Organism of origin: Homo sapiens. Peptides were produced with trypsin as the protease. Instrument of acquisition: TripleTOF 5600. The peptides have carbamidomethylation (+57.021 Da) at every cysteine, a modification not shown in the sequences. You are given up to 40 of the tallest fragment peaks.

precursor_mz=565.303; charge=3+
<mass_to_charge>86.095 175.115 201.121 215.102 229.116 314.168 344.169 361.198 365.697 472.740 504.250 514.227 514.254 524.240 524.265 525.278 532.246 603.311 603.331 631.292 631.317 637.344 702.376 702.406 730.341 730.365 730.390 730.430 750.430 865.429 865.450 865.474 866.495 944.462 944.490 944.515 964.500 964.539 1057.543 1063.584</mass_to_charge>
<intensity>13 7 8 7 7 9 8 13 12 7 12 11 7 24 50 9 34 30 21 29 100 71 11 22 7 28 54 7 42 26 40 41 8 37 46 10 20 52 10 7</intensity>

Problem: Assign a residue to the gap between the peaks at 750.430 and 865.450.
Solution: Here the gap is 115.020, a match for aspartate (D) with its residue mass of 115.027.

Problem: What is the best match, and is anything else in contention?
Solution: RGSSGSVVVDLLYWR
Confidence: 0.99

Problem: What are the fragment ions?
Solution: 361.198 (y2), 524.265 (y3), 637.344 (y4), 750.430 (y5), 865.450 (y6), 964.539 (y7), 1063.584 (y8), 532.246 (b6), 631.317 (b7), 730.390 (b8), 365.697 (b8++), 944.490 (b10), 472.740 (b10++), 1057.543 (b11), 344.169 (y2-NH3), 514.227 (b6-H2O), 504.250 (a6), 215.102 (int. VD), 86.095 (imm L/I)